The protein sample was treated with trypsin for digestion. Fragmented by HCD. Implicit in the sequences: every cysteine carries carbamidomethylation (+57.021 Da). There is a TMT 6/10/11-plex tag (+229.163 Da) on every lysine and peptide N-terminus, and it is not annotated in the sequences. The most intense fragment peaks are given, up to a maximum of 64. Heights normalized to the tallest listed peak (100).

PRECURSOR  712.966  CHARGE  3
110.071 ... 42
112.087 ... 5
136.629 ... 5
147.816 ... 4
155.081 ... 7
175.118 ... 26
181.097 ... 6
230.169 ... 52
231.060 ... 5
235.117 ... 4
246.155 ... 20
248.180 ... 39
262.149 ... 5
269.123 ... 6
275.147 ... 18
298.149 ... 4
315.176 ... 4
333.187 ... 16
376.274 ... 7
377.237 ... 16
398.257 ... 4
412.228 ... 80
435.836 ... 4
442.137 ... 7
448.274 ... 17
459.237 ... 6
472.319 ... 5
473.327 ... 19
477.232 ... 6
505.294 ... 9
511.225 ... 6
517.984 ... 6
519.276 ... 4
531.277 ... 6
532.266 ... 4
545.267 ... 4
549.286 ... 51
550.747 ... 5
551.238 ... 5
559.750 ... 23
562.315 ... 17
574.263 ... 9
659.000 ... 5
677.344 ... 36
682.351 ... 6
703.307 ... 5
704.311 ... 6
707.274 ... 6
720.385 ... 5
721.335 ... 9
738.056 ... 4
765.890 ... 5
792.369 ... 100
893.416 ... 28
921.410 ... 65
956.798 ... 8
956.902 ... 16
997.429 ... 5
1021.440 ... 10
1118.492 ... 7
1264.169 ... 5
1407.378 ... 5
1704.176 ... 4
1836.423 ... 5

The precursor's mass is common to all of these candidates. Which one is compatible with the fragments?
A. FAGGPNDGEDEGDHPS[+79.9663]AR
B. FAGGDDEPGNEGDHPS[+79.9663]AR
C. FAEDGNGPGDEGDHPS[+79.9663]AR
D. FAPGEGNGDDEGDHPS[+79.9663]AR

The peptide is FAGGDDEPGNEGDHPS[+79.9663]AR (B).

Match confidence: 99%
Annotated peaks: 175.118 -> y1, 246.155 -> y2, 377.237 -> b1, 448.274 -> b2, 505.294 -> b3, 562.315 -> b4, 677.344 -> b5, 792.369 -> b6, 921.410 -> b7, 315.176 -> y3-H3PO4, 412.228 -> y4-H3PO4, 549.286 -> y5-H3PO4, 275.147 -> y5-H3PO4++, 721.335 -> y7-H3PO4, 1021.440 -> y10-H3PO4, 511.225 -> y10-H3PO4++, 1118.492 -> y11-H3PO4, 559.750 -> y11-H3PO4++, 893.416 -> a7, 155.081 -> internal-PG, 231.060 -> internal-DD, 235.117 -> internal-HP, 269.123 -> internal-PGN, 110.071 -> imm(H), 112.087 -> imm(R-NH3), 230.169 -> whole tag